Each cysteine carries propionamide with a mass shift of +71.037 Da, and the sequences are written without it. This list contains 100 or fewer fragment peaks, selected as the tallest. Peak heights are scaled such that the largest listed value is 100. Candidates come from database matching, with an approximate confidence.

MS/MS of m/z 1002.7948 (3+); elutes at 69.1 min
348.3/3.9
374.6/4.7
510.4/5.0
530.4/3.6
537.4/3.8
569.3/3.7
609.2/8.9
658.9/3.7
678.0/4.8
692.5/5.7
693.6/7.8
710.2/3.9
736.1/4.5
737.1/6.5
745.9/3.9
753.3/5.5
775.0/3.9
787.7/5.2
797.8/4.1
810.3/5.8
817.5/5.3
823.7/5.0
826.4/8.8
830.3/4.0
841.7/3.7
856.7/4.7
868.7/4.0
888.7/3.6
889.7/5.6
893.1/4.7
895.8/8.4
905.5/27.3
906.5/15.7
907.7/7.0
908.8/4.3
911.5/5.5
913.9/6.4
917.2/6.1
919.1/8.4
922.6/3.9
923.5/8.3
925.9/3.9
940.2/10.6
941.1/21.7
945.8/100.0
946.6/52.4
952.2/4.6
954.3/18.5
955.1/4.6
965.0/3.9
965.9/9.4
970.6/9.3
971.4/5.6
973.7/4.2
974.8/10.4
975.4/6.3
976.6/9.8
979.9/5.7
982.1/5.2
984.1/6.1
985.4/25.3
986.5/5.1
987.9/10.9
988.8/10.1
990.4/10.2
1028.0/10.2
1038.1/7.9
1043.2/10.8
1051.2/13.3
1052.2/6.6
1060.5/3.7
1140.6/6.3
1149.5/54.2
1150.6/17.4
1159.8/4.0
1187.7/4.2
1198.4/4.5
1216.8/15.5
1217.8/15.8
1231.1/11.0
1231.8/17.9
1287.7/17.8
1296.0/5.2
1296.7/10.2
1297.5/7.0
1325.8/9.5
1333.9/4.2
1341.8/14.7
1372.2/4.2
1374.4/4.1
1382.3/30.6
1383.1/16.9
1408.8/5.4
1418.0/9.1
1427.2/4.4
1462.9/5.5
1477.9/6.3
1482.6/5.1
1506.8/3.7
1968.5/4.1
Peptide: ATPYNYPVPVRDDGNMPDVPSHPQDPQ 90%
Modified residues: none; Chemical formula: C131H192N36O44S; Monoisotopic mass: 3005.3614 Da; Precursor mass error: +0.4 ppm; Backbone bonds with an ion: 9 of 26; Specificity: one end was not made by the enzyme; Residues the ladder does not order: A1-T2, P3-Y4, N5-Y6, P7-V8, P9-D12, D13-M16, P17-V19, P20-D25
Interpreted peaks:
  905.5 y8
  1216.8 y11
  609.2 y11²⁺
  817.5 y15²⁺
  1051.2 y19²⁺
  1149.5 y21²⁺
  1287.7 y23²⁺
  1418.0 y25²⁺
  945.8 y25³⁺
  895.8 b16²⁺
  1382.3 b25²⁺
  954.3 b26³⁺

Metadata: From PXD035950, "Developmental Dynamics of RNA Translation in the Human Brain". The origin of the sample is Homo sapiens. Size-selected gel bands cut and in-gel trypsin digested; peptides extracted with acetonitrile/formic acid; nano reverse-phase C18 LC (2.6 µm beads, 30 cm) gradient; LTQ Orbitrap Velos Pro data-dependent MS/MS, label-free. Conditions of this sample: material: neurons. The peptides result from digestion with trypsin. These are CID spectra acquired on LTQ Orbitrap Velos. MS2 resolution: low (0.5 m/z tolerance).